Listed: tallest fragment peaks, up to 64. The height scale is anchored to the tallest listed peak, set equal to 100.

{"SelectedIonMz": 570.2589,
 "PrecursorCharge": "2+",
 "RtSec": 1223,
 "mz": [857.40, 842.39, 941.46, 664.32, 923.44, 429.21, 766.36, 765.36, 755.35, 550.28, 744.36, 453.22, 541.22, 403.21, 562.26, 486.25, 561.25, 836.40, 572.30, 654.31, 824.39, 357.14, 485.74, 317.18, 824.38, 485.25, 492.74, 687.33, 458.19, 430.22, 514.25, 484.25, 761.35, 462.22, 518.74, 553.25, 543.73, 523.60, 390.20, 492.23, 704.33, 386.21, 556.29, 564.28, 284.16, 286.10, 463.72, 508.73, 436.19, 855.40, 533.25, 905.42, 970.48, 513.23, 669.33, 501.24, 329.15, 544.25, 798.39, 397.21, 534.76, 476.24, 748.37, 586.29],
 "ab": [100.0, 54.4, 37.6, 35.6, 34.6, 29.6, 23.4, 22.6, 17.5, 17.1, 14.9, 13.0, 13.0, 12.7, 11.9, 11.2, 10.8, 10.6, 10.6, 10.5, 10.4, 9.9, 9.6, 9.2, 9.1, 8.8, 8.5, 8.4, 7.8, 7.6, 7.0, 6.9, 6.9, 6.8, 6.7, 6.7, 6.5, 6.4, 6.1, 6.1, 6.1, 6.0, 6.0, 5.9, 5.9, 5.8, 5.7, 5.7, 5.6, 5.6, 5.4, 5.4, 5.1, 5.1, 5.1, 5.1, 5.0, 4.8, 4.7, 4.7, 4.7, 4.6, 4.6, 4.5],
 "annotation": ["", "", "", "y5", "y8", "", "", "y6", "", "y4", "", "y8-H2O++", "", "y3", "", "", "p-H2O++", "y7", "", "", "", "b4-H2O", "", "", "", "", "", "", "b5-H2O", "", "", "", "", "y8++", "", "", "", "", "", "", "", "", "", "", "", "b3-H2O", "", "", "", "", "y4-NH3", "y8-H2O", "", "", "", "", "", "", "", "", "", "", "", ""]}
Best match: SESATNFNNR - 0.99
Modified residues: none; Molecular formula: C45H70N16O19; Calculated monoisotopic mass: 1138.5003 Da; Error: +2.6 ppm; Order not fixed by the main ion series: S1-E2, N8-R10

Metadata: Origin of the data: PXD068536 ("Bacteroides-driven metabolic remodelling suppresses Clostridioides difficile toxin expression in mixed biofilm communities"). The sample was taken from Phocaeicola dorei CL02T00C15. Sample details: strain: CL02T00C15; medium: SAB+ broth. Cleavage enzyme: trypsin. For these measurements the instrument was timsTOF Pro.